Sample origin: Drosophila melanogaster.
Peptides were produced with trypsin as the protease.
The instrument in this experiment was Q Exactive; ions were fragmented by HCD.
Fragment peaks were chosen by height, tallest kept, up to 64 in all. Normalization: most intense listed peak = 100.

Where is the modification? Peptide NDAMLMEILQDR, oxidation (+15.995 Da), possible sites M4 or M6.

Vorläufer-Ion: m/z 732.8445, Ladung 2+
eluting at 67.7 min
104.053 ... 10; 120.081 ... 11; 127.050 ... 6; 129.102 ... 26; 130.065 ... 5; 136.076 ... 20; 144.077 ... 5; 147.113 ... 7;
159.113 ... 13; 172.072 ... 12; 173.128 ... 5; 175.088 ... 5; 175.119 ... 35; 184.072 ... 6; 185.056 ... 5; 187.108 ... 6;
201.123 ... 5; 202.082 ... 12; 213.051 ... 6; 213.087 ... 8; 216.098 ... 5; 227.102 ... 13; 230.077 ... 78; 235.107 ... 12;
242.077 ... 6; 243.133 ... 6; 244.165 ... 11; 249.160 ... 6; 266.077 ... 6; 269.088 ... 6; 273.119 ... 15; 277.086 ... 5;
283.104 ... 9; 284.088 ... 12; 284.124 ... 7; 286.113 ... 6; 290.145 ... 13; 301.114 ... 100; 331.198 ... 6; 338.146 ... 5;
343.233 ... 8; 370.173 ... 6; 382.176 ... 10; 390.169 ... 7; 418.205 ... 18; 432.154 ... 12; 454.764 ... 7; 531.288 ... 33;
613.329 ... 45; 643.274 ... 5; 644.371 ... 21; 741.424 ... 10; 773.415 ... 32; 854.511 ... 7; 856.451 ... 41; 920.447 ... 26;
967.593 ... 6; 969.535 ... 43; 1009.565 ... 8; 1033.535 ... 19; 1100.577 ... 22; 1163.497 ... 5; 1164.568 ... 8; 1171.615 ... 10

Compatible with b4 at 432.154, y7 at 920.447 and y8 at 1033.535: M6. Not compatible: M4. The site is M6, that is, NDAMLM[+15.9949]EILQDR.

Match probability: 99%
Fragment assignments:
* 175.12 = y1
* 290.15 = y2
* 418.21 = y3
* 531.29 = y4
* 644.37 = y5
* 773.42 = y6
* 920.45 = y7
* 1033.54 = y8
* 1164.57 = y9
* 230.08 = b2
* 301.11 = b3
* 432.15 = b4
* 856.45 = y7-CH4SO
* 969.54 = y8-CH4SO
* 1100.58 = y9-CH4SO
* 1171.62 = y10-CH4SO
* 213.05 = b2-NH3
* 283.10 = b3-H2O
* 284.09 = b3-NH3
* 202.08 = a2
* 273.12 = a3
* 243.13 = internal-EI
* 277.09 = internal-M[+15.9949]E
* 390.17 = internal-LM[+15.9949]E
* 104.05 = M immonium